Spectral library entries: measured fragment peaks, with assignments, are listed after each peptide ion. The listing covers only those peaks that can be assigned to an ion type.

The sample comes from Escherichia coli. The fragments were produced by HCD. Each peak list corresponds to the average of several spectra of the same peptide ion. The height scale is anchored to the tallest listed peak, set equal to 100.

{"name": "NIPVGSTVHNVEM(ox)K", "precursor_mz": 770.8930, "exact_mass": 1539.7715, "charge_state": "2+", "peaks": [[110.072,11,"imm. H"],[129.102,11,"y(1)-H2O"],[130.087,4,"y(1)-NH3"],[147.113,9,"y(1)"],[169.134,50,"internal PV-CO"],[197.129,17,"internal PV"],[200.140,100,"a(2)"],[228.135,14,"b(2)"],[230.150,6,"y(2)-CH4SO"],[252.109,5,"internal HN"],[254.150,9,"internal PVG"],[294.149,11,"y(2)"],[341.182,8,"internal PVGS"],[480.220,5,"internal HNVE"],[559.269,8,"y(10)²⁺"],[572.304,7,"y(5)-CH4SO"],[625.331,14,"y(12)-CH4SO²⁺"],[636.303,7,"y(5)"],[657.330,28,"y(12)²⁺"],[709.363,12,"y(6)-CH4SO"],[773.361,12,"y(6)"],[1053.533,15,"y(10)-CH4SO"],[1117.532,14,"y(10)"],[1152.602,5,"y(11)-CH4SO"],[1216.602,4,"y(11)"],[1249.655,15,"y(12)-CH4SO"],[1313.655,13,"y(12)"]]}
Confidence: 99%

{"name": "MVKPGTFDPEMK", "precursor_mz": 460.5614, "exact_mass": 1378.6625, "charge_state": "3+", "peaks": [[102.055,13,"imm. E"],[104.053,70,"imm. M"],[120.081,43,"imm. F"],[129.102,100,"y(1)-H2O"],[130.086,15,"y(1)-NH3"],[147.113,24,"y(1)"],[203.121,38,"a(2)"],[231.116,6,"b(2)"],[252.628,7,"y(4)²⁺"],[278.153,35,"y(2)"],[504.248,57,"y(4)"],[511.233,7,"y(9)²⁺"],[619.273,6,"y(5)"],[1021.466,17,"y(9)"]]}
Confidence: 99%

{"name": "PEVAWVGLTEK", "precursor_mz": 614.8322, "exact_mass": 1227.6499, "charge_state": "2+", "peaks": [[86.097,73,"imm. L/I"],[102.056,10,"imm. E"],[129.102,12,"y(1)-H2O"],[130.086,5,"y(1)-NH3"],[147.112,11,"y(1)"],[159.091,7,"imm. W"],[197.129,8,"internal LT-H2O"],[199.107,55,"a(2)"],[201.123,7,"internal EV-CO"],[215.140,6,"internal LT"],[227.102,100,"b(2)"],[229.117,4,"internal EV"],[258.145,4,"y(2)-H2O"],[276.155,6,"y(2)"],[298.176,4,"a(3)"],[326.170,32,"b(3)"],[369.212,6,"a(4)"],[377.202,17,"y(3)"],[397.207,16,"b(4)"],[490.285,4,"y(4)"],[547.307,30,"y(5)"],[646.376,22,"y(6)"],[832.453,22,"y(7)"],[903.491,29,"y(8)"],[1002.557,25,"y(9)"],[1131.596,14,"y(10)"]]}
Confidence: 99%

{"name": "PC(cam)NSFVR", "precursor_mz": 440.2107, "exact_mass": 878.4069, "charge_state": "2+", "peaks": [[112.087,7,"imm. R-NH3"],[120.081,40,"imm. F"],[158.093,9,"y(1)-NH3"],[175.119,45,"y(1)"],[230.096,25,"a(2)"],[258.091,18,"b(2)"],[274.188,6,"y(2)"],[431.703,8,"precursor-NH3²⁺"],[508.293,12,"y(4)"],[605.303,7,"y(5)-NH3"],[622.331,63,"y(5)"],[765.335,9,"y(6)-NH3"],[782.361,100,"y(6)"]]}
Confidence: 99%